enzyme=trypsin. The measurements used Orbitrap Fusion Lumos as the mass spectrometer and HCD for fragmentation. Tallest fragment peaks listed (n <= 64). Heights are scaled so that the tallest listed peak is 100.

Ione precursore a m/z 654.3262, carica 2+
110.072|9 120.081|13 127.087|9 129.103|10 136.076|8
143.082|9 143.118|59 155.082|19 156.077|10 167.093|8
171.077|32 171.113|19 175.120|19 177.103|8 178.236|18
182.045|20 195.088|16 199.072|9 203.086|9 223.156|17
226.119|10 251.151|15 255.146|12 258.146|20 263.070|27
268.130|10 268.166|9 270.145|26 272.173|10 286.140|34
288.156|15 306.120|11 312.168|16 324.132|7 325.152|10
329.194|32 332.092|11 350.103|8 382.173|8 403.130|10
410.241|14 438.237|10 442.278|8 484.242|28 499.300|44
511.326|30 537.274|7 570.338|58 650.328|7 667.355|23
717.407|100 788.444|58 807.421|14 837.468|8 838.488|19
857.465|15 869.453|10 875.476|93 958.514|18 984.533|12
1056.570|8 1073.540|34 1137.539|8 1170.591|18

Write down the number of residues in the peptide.
Residue count: 13.

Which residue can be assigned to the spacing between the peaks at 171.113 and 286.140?
Peak-to-peak difference 115.027; matches aspartate (D), residue mass 115.027.

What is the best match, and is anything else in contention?
GIDM[+15.9949]SAFAGLGPR
Match probability: 0.99

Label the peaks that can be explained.
imm F	120.081
GP-CO internal	127.087
a2+	143.118
GP internal	155.082
b2+	171.113
y1+	175.120
y2-NH3+	255.146
a3+	258.146
DM[+15.9949] internal	263.070
b3-H2O+	268.130
LGP internal	268.166
y2+	272.173
b3+	286.140
y3-NH3+	312.168
y3+	329.194
DM[+15.9949]S-H2O internal	332.092
DM[+15.9949]S internal	350.103
y9++	438.237
y4+	442.278
y5+	499.300
y6+	570.338
y7+	717.407
y8+	788.444
y9-H2O+	857.465
y9+	875.476
y10-CH4SO+	958.514
y11-CH4SO+	1073.540
y11+	1137.539

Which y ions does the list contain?
y1, y2, y3, y4, y5, y6, y7, y8, y9 and y11.

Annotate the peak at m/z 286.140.
The ion observed at m/z 286.140 is b3+. It represents the first 3 residues (GID), charge 1+.